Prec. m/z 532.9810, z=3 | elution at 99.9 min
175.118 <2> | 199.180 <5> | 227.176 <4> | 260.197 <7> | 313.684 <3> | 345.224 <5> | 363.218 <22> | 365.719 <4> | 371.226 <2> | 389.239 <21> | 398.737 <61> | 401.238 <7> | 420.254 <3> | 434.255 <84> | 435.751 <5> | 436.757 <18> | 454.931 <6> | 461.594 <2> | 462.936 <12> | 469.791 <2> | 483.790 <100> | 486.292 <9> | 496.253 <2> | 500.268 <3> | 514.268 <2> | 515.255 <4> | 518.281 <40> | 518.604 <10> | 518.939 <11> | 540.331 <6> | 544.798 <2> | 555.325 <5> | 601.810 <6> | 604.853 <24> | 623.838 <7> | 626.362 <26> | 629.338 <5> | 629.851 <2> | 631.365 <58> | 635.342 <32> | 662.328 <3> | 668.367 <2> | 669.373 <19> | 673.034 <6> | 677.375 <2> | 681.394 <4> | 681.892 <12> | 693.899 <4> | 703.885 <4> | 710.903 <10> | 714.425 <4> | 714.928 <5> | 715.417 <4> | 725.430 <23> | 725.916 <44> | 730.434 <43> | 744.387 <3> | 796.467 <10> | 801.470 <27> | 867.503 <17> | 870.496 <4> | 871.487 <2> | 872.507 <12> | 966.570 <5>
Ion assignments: 260.20 [y2], 313.68 [b6 2+], 363.22 [b7 2+], 365.72 [y6 2+], 371.23 [y3-H2O], 389.24 [y3], 398.74 [b8 2+], 401.24 [y7 2+], 434.26 [b9 2+], 436.76 [y8 2+], 483.79 [b10 2+], 486.29 [y9 2+], 500.27 [y4-H2O], 518.28 [y4], 540.33 [b11 2+], 555.33 [b5], 604.85 [b12 2+], 626.36 [b6], 631.37 [y5], 669.37 [b13 2+], 725.43 [b7], 725.92 [b14 2+], 730.43 [y6], 796.47 [b8], 801.47 [y7], 867.50 [b9], 872.51 [y8], 966.57 [b10]
Potential peptides:
  RGIDLAVAAVIEELK [0.99]
Mods: none; Theoretical neutral mass: 1595.9247 Da; Error: -2.2 ppm; Cleavages seen: 10 of 14

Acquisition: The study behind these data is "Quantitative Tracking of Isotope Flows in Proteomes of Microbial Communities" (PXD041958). Sample details: organism: acid mine drainage microbial community; material: biofilm; time: time point 0; setting: laboratory bioreactor, 40 °C, aerobic. enzyme=trypsin. Which instrument and fragmentation? LTQ Orbitrap Velos and CID.